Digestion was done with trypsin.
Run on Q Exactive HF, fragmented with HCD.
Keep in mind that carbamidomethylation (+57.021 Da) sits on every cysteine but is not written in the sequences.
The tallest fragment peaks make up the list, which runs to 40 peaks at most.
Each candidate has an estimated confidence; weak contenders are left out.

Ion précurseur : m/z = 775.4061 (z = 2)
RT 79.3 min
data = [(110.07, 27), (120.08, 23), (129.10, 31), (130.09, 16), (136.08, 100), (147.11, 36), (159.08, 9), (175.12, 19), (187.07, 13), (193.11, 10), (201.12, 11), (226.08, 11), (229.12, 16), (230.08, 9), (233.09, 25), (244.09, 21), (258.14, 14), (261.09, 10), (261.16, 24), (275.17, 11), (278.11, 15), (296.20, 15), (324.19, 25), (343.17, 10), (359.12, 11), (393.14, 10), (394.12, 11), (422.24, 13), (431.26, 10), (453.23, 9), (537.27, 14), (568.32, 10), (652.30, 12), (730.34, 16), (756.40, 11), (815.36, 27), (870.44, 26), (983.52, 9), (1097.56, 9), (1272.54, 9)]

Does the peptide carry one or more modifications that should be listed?
Yes. Mods: cyclisation to pyroglutamate on the N-terminus.

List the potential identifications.
(pyro)-QLVENINSTHAVNK 99%

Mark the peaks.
[(147.11, "y(1)"), (129.10, "y(1)-H2O"), (110.07, "H immonium"), (870.44, "y(8)"), (324.19, "b(3)"), (261.16, "y(2)"), (130.09, "y(1)-NH3"), (296.20, "a(3)"), (756.40, "y(7)"), (568.32, "y(5)"), (431.26, "y(4)"), (983.52, "y(9)"), (453.23, "b(4)"), (1097.56, "y(10)")]

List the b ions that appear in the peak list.
b3 and b4.